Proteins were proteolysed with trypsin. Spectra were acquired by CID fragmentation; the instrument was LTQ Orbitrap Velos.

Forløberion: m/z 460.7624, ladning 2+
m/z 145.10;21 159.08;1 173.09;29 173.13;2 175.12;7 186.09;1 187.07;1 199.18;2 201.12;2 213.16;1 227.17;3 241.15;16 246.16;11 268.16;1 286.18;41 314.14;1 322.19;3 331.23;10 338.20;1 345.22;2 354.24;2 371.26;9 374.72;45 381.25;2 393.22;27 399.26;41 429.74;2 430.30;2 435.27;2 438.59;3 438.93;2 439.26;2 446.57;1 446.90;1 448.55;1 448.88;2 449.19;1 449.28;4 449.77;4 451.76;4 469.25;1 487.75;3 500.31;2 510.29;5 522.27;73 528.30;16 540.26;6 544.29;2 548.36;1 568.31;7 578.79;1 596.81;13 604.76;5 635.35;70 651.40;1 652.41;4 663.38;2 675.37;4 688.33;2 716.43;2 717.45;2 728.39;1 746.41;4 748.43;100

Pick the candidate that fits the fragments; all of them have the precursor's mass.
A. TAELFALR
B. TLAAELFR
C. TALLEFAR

Answer C: TALLEFAR. Matched b and y ions by option: 5 for A, 6 for B and 13 for C.

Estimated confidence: 0.99
Identified fragments: a2 = 145.10; b2 = 173.09; y1 = 175.12; LL-CO internal = 199.18; LL internal = 227.17; y2 = 246.16; b3-H2O = 268.16; b3 = 286.18; a4 = 371.26; y6++ = 374.72; b4-H2O = 381.25; y3 = 393.22; b4 = 399.26; precursor-H2O++ = 451.76; a5 = 500.31; b5-H2O = 510.29; y4 = 522.27; b5 = 528.30; y5 = 635.35; b6 = 675.37; b7-H2O = 728.39; b7 = 746.41; y6 = 748.43